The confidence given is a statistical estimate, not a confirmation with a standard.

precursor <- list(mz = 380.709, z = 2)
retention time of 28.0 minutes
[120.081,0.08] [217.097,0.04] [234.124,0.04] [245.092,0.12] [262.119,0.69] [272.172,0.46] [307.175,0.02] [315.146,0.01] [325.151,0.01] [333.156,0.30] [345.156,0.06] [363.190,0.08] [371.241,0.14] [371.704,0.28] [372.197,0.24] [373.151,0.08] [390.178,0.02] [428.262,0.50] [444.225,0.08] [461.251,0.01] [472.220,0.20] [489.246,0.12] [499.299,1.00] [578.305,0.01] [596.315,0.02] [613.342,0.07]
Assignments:
- 272.172: y2 +PR
- 371.241: y3 +V
- 428.262: y4 +G
- 499.299: y5 +A
- 613.342: y6 +N
- 307.175: y6++
- 262.119: b2 +FN
- 333.156: b3 +A
- 390.178: b4 +G
- 489.246: b5 +V
- 596.315: y6-NH3
- 245.092: b2-NH3
- 315.146: b3-H2O
- 373.151: b4-NH3
- 472.220: b5-NH3
- 234.124: a2
- 461.251: a5
- 371.704: prec-H2O++
- 372.197: prec-NH3++
- 120.081: imm. F
Sequence: FNAGVPR (good, 95%)
Elemental formula: C34H53N11O9
Explained intensity: 94%
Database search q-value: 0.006
Residues whose order the peaks leave open: P6-R7

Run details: The sample was taken from Salmonella enterica subsp. enterica serovar Typhimurium str. LT2. Conditions of this sample: strain: LT2; treatment: DSSO cross-linker. The proteins underwent trypsin digestion. Tandem mass spectra were obtained on Orbitrap Fusion Lumos by means of CID fragmentation.